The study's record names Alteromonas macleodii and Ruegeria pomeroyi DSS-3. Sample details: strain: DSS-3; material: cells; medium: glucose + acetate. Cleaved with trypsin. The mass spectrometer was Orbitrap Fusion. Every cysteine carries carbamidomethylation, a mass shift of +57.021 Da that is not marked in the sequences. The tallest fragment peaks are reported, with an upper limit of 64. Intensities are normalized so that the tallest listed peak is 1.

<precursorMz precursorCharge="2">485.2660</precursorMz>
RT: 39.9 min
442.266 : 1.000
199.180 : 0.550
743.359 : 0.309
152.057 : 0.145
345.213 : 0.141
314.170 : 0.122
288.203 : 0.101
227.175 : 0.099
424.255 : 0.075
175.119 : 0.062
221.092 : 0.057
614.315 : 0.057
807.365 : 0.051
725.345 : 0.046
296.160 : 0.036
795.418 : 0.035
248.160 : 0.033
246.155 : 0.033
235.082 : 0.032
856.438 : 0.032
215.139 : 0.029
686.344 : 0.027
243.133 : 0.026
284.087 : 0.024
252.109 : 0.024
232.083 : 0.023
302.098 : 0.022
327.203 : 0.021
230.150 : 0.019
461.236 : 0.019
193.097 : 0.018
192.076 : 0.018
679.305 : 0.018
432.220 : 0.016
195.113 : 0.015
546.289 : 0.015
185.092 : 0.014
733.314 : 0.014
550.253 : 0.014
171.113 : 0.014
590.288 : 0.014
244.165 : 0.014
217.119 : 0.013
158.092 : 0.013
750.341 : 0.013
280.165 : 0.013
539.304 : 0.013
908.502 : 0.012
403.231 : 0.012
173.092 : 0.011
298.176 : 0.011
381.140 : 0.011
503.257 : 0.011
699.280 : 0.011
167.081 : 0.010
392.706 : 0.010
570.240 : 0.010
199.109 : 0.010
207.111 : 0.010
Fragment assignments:
171.113 int(PT-CO)
195.113 int(PP)
199.109 int(PT)
199.180 a2
215.139 int(IE-CO)
227.175 b2
230.150 y2-H2O
243.133 int(IE)
248.160 y2
284.087 int(EGD-H2O)
296.160 int(PPT)
302.098 int(EGD)
327.203 y3-H2O
345.213 y3
424.255 y4-H2O
442.266 y4
614.315 y6
725.345 y7-H2O
743.359 y7
856.438 y8
Hits:
  LIEGDPPTK 0.99
Modified residues: none; Molecular formula: C43H72N10O15; Calculated monoisotopic mass: 968.5179 Da; Precursor mass error: -0.4 ppm; Cleavages seen: 6 of 8; Source protein: 3-oxo-tetronate 4-phosphate decarboxylase (fucA, Q5LQD0); Position in protein: 65-73; Organism: Ruegeria pomeroyi; Measured neutral mass: 968.517 Da; Order not fixed by the main ion series: G4-D5, T8-K9